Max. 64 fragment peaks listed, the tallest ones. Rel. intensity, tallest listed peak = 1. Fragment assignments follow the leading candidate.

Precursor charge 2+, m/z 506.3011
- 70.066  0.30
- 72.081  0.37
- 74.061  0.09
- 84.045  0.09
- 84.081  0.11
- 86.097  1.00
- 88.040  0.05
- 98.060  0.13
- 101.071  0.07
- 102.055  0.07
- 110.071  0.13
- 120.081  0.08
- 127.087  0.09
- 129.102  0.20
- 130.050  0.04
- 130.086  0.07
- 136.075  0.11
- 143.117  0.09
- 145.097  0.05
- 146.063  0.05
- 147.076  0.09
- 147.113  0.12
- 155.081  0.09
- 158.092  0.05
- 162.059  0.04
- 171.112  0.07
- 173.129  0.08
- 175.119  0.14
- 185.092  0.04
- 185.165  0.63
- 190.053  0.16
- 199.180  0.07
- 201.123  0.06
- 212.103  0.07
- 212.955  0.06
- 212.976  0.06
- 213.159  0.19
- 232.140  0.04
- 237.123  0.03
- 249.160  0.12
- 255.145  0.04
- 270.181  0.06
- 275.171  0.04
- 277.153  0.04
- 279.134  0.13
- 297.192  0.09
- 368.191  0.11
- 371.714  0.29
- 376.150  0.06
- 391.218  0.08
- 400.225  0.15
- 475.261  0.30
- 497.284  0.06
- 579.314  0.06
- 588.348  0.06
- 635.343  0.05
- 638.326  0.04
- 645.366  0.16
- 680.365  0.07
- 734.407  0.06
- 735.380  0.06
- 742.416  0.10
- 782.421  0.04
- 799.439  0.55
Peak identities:
  175.119 y1
  475.261 y5
  588.348 y6
  645.366 y7
  742.416 y8
  371.714 y8²⁺
  799.439 y9
  400.225 y9²⁺
  213.159 b2
  270.181 b3
  158.092 y1-NH3
  782.421 y9-NH3
  391.218 y9-H2O²⁺
  185.165 a2
  127.087 internal GP-CO
  143.117 internal GL-CO
  155.081 internal GP
  171.112 internal GL
  212.103 internal GPG
  70.066 imm(P)
  72.081 imm(V)
  86.097 imm(L/I)
Possible identities:
  IVGPGLGSGVR [confident]
PTMs: none | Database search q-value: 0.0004 | Observed mass: 1010.588 Da

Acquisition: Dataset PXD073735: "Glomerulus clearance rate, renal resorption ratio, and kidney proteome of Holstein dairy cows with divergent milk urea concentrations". Sample species: Bos taurus. Sample details: strain: German Holstein; material: kidney cortex and medulla; medium: total mixed ration, 15% crude protein. Digestion enzyme: trypsin. The experiment used Q Exactive HF as its mass spectrometer.